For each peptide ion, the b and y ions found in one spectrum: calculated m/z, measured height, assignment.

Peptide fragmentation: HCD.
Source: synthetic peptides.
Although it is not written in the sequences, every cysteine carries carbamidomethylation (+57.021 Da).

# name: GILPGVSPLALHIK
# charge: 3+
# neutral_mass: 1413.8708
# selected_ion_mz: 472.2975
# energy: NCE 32
147.11 <30> y1
171.11 <100> b2
255.67 <4> y4^2
260.20 <35> y2
284.20 <25> b3
291.19 <6> y5^2
347.73 <1> y6^2
396.26 <29> y7^2
397.26 <60> y3
439.78 <18> y8^2
510.34 <31> y4
517.82 <5> y10^2
537.34 <2> b6
566.35 <93> y11^2
581.38 <63> y5
622.89 <9> y12^2
624.37 <3> b7
694.46 <16> y6
791.51 <93> y7
834.51 <1> b9
878.55 <73> y8
977.61 <15> y9
1034.64 <40> y10
1131.69 <2> y11
END

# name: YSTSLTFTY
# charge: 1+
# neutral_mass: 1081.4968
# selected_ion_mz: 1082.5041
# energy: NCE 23
251.10 <2> b2
283.13 <31> y2
352.15 <5> b3
430.20 <15> y3
439.18 <10> b4
531.24 <49> y4
552.27 <61> b5
644.33 <28> y5
653.31 <93> b6
731.36 <20> y6
800.38 <100> b7
832.41 <23> y7
901.43 <90> b8
919.44 <5> y8
END

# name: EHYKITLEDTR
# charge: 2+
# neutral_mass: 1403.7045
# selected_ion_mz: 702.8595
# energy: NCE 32
175.12 <8> y1
267.11 <70> b2
276.17 <100> y2
391.19 <6> y3
430.17 <38> b3
488.28 <2> y8^2
520.24 <6> y4
558.27 <7> b4
569.81 <4> y9^2
633.32 <9> y5
638.34 <16> y10^2
671.35 <11> b5
734.37 <56> y6
772.40 <3> b6
847.45 <49> y7
885.48 <3> b7
975.55 <56> y8
1138.61 <59> y9
END